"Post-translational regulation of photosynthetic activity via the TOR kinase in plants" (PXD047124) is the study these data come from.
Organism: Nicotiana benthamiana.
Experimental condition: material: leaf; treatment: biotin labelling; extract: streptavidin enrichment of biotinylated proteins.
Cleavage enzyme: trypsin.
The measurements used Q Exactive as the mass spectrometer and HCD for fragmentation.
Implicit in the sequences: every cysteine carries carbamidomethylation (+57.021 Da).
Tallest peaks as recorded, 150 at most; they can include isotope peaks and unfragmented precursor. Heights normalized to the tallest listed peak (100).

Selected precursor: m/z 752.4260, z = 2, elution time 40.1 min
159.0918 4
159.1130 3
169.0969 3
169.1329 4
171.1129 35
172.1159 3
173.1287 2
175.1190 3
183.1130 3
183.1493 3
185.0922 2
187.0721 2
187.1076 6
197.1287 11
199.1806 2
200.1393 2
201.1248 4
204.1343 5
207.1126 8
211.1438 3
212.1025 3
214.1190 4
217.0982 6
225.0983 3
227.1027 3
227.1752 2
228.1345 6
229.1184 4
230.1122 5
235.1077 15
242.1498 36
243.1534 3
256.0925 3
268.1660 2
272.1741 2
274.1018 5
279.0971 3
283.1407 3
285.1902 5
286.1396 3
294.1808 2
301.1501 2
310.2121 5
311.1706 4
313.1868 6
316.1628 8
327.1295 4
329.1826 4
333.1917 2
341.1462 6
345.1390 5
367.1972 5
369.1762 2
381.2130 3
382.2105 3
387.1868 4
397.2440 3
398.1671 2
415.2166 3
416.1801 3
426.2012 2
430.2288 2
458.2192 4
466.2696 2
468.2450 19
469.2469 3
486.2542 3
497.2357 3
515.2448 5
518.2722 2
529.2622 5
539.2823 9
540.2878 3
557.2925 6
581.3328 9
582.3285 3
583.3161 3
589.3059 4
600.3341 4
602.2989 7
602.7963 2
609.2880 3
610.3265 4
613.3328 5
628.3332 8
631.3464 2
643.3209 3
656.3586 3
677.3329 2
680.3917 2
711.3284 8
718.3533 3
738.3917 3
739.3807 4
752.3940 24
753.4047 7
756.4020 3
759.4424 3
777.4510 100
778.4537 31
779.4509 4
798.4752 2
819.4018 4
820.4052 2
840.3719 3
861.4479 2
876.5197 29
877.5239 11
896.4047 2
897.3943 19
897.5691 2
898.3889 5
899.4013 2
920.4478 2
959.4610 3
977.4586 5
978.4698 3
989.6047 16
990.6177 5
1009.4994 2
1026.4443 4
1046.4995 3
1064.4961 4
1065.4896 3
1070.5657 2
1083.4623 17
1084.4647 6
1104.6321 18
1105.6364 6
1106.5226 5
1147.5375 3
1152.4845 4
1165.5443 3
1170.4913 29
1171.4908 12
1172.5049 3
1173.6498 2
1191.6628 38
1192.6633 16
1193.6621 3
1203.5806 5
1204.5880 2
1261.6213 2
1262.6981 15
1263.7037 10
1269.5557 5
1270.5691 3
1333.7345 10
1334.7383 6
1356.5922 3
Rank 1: VAAASDLVPVLSSFK - very strong
Mods: none
Elemental formula: C69H114N16O21
Mass error: +2.0 ppm
Share of listed intensity explained: 54%
Backbone bonds with an ion: 12 of 14
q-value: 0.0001
From protein: Pectinesterase (LOC107782372, A0A1S3Z2T8)
Location: 444-458
Neutral mass: 1502.837 Da
Order not shown by the fragments: V1-A2, F14-K15
Assigned peaks:
- y2, 294.18
- y3, 381.21
- y4, 468.25
- y5, 581.33
- y6, 680.39
- y7, 777.45
- y8, 876.52
- y9, 989.60
- y10, 1104.63
- y11, 1191.66
- y12, 1262.70
- y13, 1333.73
- b2, 171.11
- b3, 242.15
- b4, 313.19
- b6, 515.24
- b7, 628.33
- y7-H2O, 759.44
- y11-H2O, 1173.65
- b5-H2O, 382.21
- b6-H2O, 497.24
- a4, 285.19
- a7, 600.33
- internal VP-CO, 169.13
- internal LS-CO, 173.13
- internal LS-H2O, 183.11
- internal VP, 197.13
- internal LS, 201.12
- internal AAS-H2O, 212.10
- internal AAA, 214.12
- internal DL, 229.12
- internal AAS, 230.11
- internal ASD-H2O, 256.09
- internal ASD, 274.10
- internal AAAS, 301.15
- internal LVP, 310.21
- internal AASD, 345.14
- internal ASDL, 387.19
- internal PVLS, 397.24
- internal SDLV, 415.22
- internal PVLSSF, 631.35
- b2 isotope, 172.12
- b3 isotope, 243.15
- y4 isotope, 469.25
- y7 isotope, 778.45
- y7 2nd isotope, 779.45
- y8 isotope, 877.52
- y10 isotope, 1105.64
- y11 isotope, 1192.66
- y11 2nd isotope, 1193.66
- y12 isotope, 1263.70
- y13 isotope, 1334.74
Further peaks fit a co-eluting peptide: FSVSGEGEGDATYGK/2 at m/z 752.33, with y2 204.13, b2 235.11, y3 367.20, y5 539.28, y7 711.33, y8 840.37, y9 897.39, y10 1026.44, y11 1083.46, y12 1170.49, y13 1269.56, y14 1356.59